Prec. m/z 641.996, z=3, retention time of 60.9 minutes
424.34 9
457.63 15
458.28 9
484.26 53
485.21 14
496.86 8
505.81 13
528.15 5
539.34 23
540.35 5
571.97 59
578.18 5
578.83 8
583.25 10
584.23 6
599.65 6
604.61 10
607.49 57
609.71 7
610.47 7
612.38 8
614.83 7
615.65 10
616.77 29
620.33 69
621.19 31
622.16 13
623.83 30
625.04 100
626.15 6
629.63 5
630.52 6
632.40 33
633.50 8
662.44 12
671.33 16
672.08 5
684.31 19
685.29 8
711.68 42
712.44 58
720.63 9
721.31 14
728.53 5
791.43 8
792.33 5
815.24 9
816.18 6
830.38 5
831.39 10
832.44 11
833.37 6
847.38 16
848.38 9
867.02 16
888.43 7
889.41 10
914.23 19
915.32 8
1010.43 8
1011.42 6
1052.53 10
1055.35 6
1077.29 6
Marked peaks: [(424.34, "y7++"), (457.63, "b7++"), (484.26, "y4+"), (485.21, "y4+ isotope"), (496.86, "y8-H2O++"), (505.81, "y8++"), (539.34, "b8++"), (571.97, "b4+"), (583.25, "y5+"), (671.33, "b10++"), (684.31, "y6+"), (685.29, "y6+ isotope"), (711.68, "b11-H2O++"), (720.63, "b11++"), (815.24, "b6+"), (816.18, "b6+ isotope"), (847.38, "y7+"), (848.38, "y7+ isotope"), (914.23, "b7+"), (915.32, "b7+ isotope"), (1010.43, "y8+"), (1011.42, "y8+ isotope"), (1077.29, "b8+")]
Possible sequences:
- [+57.0215]-RGWDENVYYTVPLVR	45%
- RGWD[+57.0215]ENVYYTVPLVR	20%
- RGWDE[+57.0215]NVYYTVPLVR	5%

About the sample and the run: Conditions of this sample: material: liver. The enzyme used for digestion was trypsin. Fragmentation type: CID. Fragment masses are of low resolution, good to about 0.5 m/z.